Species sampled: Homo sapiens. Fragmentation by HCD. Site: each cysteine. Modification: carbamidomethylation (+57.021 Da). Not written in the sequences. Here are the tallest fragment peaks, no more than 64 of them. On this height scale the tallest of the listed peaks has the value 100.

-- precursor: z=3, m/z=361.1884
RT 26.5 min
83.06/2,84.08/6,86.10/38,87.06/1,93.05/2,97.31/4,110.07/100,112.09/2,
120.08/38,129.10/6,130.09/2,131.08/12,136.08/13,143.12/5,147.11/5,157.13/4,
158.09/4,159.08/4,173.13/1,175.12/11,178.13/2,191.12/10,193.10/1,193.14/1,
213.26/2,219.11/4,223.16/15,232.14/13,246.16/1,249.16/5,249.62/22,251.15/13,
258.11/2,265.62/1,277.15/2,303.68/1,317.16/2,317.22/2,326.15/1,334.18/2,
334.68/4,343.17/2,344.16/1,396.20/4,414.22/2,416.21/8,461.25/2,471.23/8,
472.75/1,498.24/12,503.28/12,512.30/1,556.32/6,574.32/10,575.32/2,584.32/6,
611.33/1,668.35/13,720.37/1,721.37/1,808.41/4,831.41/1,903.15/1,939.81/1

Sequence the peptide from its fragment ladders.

A precursor at m/z 361.1884 with charge 3+ means a neutral mass of 1080.543 Da.

y ions in order from the C-terminus, measured from water plus a proton (19.018):
y1 175.12: +156.10 = R
y2 232.14: +57.02 = G
y4 498.24: +266.10 = a gap that could be E + H
y5 611.33: +113.09 = L/I
y6 668.35: +57.02 = G
y7 831.41: +163.06 = Y
MH+ - last y ion: 250.14 = a gap that could be H + L/I

b ions, from the N-terminus, starting at a proton (1.007):
b2 251.15: +250.14 = a gap that could be H + L/I
b3 414.22: +163.07 = Y
b4 471.23: +57.01 = G
b5 584.32: +113.09 = L/I
b6 721.37: +137.05 = H
Taking water and the last b ion from MH+ leaves 342.17 = a gap that could be R + W

Across the two ladders, b 721.37 to the complement of y 232.14: 129.05 = E

That gives <250.14>YGLHEGR; these steps do not settle the rest. Leu and Ile weigh the same, so both are written L.

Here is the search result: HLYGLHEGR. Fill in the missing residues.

Gap 250.14 -> HL (250.143)
Whole peptide: calculated 1080.546 Da, measured 1080.543.

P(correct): 99%
Interpreted peaks:
immonium L/I	86.10
immonium H	110.07
immonium R-NH3	112.09
immonium Y	136.08
y1-NH3	158.09
y1	175.12
a2	223.16
y2	232.14
int. LY-CO	249.16
y4²⁺	249.62
b2	251.15
int. LY	277.15
int. LYG	334.18
y6²⁺	334.68
y3-H2O	343.17
b3-H2O	396.20
b3	414.22
y7²⁺	416.21
b4	471.23
y8²⁺	472.75
y4	498.24
a5	556.32
b5	584.32
y5	611.33
y6	668.35
b6	721.37
y7	831.41